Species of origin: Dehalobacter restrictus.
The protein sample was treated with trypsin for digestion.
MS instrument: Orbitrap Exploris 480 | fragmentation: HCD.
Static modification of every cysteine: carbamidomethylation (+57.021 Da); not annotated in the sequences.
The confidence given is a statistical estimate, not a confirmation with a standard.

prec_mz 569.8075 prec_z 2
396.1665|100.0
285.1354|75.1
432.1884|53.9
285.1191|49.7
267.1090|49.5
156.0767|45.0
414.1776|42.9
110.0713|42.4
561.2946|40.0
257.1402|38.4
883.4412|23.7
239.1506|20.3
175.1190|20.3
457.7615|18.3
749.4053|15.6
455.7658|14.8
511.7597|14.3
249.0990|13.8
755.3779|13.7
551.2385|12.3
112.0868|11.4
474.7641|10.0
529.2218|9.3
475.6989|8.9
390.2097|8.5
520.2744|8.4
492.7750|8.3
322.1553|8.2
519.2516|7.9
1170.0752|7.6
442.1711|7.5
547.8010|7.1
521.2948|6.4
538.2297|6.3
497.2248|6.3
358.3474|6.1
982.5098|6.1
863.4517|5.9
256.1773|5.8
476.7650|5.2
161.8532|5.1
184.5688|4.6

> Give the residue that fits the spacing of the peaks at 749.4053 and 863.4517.
The spacing of 114.0464 matches asparagine (N), whose residue mass is 114.0429.

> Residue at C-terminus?
Arginine, written R.

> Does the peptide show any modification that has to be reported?
No, none.

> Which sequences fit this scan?
VRQHVENTR [confident, 99%]

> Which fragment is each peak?
110.0713 (imm. H) | 112.0868 (imm. R-NH3) | 175.1190 (y1) | 239.1506 (b2-NH3) | 256.1773 (b2) | 390.2097 (y3) | 511.7597 (y8-NH3++) | 519.2516 (y4) | 520.2744 (y8++) | 521.2948 (b4) | 561.2946 (precursor-NH3++) | 749.4053 (b6) | 755.3779 (y6) | 863.4517 (b7) | 883.4412 (y7)

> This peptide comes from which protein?
Homocysteine synthase (GQ588_12630, A0A857DKU1), residues 295 to 303.

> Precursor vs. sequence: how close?
Theory gives m/z 569.8074; the error is then +0.1 ppm.